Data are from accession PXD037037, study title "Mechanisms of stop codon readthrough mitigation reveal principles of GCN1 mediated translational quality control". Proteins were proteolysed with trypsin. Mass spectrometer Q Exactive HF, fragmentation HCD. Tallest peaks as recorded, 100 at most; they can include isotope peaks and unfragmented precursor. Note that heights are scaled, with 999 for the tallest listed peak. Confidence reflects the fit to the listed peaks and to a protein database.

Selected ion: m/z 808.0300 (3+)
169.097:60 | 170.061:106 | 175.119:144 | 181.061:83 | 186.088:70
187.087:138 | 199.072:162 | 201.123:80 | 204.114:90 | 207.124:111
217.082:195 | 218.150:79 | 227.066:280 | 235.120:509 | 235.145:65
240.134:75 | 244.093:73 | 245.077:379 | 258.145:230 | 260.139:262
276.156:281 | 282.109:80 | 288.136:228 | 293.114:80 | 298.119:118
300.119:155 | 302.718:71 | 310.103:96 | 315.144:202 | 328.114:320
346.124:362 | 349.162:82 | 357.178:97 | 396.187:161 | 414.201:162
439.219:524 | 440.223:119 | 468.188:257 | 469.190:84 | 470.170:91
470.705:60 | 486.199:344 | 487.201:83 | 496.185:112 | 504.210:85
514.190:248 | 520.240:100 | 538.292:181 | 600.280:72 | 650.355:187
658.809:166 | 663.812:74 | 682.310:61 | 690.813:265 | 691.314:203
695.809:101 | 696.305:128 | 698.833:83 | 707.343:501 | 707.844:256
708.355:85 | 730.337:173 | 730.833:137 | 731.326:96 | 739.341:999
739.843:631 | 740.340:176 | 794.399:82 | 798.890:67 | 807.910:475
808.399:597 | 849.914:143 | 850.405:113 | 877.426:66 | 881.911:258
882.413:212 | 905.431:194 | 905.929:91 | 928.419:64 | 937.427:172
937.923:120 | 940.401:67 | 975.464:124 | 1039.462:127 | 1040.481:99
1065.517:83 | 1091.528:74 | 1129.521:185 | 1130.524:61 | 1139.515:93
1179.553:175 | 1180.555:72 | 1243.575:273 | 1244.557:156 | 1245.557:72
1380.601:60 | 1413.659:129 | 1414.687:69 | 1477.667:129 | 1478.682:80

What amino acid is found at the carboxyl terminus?
Lysine, symbol K.

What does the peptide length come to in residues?
Residues: 20.

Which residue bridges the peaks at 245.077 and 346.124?
Gap: 101.047 | Match: threonine (T) | Residue mass: 101.048

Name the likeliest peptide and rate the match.
1. EDTWQGLDPHNSTM[Oxidation]QQVYEK: firm

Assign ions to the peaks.
int QG = 186.088, int PH-CO = 207.124, a2 = 217.082, b2-H2O = 227.066, int PH = 235.120, b2 = 245.077, y2-H2O = 258.145, int TW-CO = 260.139, y2 = 276.156, int TW = 288.136, int YE = 293.114, int WQ = 315.144, b3-H2O = 328.114, b3 = 346.124, int PHN = 349.162, int QGLD = 414.201, y3 = 439.219, y3 isotope = 440.223, b4-H2O = 514.190, int QVYE = 520.240, y4 = 538.292, y11-NH3++ = 682.310, y11++ = 690.813, y11++ isotope = 691.314, y12-CH4SO++ = 707.343, y12-CH4SO++ isotope = 707.844, y12-H2O++ = 730.337, y12-H2O++ isotope = 730.833, y12++ = 739.341, y12++ isotope = 739.843, y12++ 2nd isotope = 740.340, y6 = 794.399, y15-CH4SO++ = 849.914, y15++ = 881.911, y15++ isotope = 882.413, y16-NH3++ = 937.427, y16-NH3++ isotope = 937.923, y9-CH4SO = 1065.517, y9 = 1129.521, y9 isotope = 1130.524, y10 = 1243.575, b12 = 1380.601, y12 = 1477.667, y12 isotope = 1478.682

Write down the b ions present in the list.
b2, b3 and b12.

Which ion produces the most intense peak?
mz=739.341; ion=y12++; description=the last 12 residues (PHNSTMQQVYEK), charge 2+

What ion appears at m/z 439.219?
Identity of m/z 439.219: y3 - the last 3 residues (YEK), charge 1+.